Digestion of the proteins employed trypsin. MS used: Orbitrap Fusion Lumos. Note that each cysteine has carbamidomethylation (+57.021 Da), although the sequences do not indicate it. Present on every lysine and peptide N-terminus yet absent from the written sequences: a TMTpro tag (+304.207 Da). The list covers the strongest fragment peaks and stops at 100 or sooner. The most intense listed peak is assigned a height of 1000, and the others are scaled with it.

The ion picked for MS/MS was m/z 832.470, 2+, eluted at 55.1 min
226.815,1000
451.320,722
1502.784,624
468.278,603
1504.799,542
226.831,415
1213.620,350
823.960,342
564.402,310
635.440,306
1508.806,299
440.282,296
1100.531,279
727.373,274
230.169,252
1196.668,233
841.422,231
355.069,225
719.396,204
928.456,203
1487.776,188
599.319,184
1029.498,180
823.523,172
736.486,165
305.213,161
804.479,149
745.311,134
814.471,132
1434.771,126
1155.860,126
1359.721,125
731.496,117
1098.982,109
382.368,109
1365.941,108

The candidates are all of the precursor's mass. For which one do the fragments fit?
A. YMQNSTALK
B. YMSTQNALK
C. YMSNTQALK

Select A (YMQNSTALK). The b and y ion matches total 14 for A, 9 for B and 9 for C.

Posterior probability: 99%
Interpreted peaks: [(451.32, "y1"), (468.28, "b1"), (1213.62, "b8"), (823.96, "parent-NH3++"), (564.40, "y2"), (635.44, "y3"), (440.28, "a1"), (1100.53, "b7"), (727.37, "b3"), (1196.67, "y8"), (841.42, "b4"), (928.46, "b5"), (599.32, "b2"), (1029.50, "b6"), (823.52, "y5"), (736.49, "y4"), (305.21, "whole tag")]